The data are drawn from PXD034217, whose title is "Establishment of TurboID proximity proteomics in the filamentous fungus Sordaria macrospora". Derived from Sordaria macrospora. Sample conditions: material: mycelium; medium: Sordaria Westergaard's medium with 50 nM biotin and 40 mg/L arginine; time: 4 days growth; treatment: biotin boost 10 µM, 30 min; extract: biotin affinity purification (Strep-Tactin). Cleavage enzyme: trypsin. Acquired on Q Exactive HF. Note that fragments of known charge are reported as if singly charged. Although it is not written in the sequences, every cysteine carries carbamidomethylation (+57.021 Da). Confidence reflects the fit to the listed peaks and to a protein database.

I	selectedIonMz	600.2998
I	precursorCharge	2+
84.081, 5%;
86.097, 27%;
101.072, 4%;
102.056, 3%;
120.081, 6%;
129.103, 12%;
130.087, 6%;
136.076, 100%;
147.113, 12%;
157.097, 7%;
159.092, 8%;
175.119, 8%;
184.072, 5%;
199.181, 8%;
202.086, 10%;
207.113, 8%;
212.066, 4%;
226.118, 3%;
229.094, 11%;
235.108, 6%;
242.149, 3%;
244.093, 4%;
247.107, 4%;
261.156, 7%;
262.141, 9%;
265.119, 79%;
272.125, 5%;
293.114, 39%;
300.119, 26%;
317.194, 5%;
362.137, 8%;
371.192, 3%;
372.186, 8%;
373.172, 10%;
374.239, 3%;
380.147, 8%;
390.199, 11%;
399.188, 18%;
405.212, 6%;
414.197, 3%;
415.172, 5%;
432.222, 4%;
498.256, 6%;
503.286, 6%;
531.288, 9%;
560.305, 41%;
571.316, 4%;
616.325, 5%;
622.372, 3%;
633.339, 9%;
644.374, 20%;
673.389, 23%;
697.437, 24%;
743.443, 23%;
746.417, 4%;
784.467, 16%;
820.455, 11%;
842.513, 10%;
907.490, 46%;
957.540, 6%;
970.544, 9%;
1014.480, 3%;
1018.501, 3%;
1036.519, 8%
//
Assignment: YESFIGLQDK
Estimated confidence: confident
Lower-ranked matches: -
Calculated monoisotopic mass: 1198.5870 Da
Error: -1.6 ppm
From protein: phenylalanine--tRNA ligase (SMACR_05125, A0A8S8ZUV8)
Residues: 127-136
Taxon: Sordaria macrospora
Neutral mass: 1198.585 Da
Peak annotations:
  147.113 y1+
  262.141 y2+
  390.199 y3+
  503.286 y4+
  560.305 y5+
  673.389 y6+
  820.455 y7+
  907.490 y8+
  293.114 b2+
  380.147 b3+
  129.103 y1-H2O+
  130.087 y1-NH3+
  372.186 y3-H2O+
  373.172 y3-NH3+
  362.137 b3-H2O+
  265.119 a2+
  207.113 int SF-CO
  235.108 int SF
  242.149 int LQ
  244.093 int QD
  405.212 int SFIG
  414.197 int GLQD
  84.081 imm(K-NH3)
  86.097 imm(L/I)
  101.072 imm(Q)
  102.056 imm(E)
  120.081 imm(F)
  136.076 imm(Y)